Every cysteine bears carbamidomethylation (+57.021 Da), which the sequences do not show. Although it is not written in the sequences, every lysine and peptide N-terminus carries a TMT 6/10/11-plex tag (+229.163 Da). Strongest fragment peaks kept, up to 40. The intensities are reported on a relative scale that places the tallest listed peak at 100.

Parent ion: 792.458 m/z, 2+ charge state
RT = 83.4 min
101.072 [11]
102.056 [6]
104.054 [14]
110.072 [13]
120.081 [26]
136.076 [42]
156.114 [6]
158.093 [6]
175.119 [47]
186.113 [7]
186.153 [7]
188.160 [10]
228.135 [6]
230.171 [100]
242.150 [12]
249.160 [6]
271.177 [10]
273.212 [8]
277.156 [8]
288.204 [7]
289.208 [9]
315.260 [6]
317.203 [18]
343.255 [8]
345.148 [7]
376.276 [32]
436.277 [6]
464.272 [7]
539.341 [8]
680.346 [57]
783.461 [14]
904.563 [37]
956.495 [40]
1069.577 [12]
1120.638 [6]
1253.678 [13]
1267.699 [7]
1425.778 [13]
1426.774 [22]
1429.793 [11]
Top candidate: SFTDLYIQVIR
Match confidence: 99%
Chemical formula: C71[13C]4H119N16[15N]O20
Monoisotopic mass: 1582.8922 Da
Intensity explained: 70%
Cleavages seen: 7 of 10
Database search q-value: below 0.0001
From protein: Atypical kinase COQ8A, mitochondrial (Coq8a, Q60936)
Position in protein: 514-524
Species: Mus musculus
Precursor neutral mass: 1582.901 Da
Stretches of unproven order: T3-D4, L5-Y6, Q8-V9
Peak labels: immonium Q at 101.072, immonium F at 120.081, immonium Y at 136.076, y1-NH3 at 158.093, y1 at 175.119, int QV at 228.135, whole tag at 230.171, int IQ at 242.150, int LY-CO at 249.160, y2-NH3 at 271.177, int LY at 277.156, y2 at 288.204, a1 at 289.208, b1 at 317.203, a2 at 436.277, b2 at 464.272, b4 at 680.346, y7 at 904.563, b6 at 956.495, b7 at 1069.577, y9 at 1120.638, y10 at 1267.699

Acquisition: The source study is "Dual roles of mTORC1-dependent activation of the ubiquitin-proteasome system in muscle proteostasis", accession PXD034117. The sample was taken from Mus musculus. Enzyme used for proteolysis: trypsin. Data acquired on Q Exactive HF.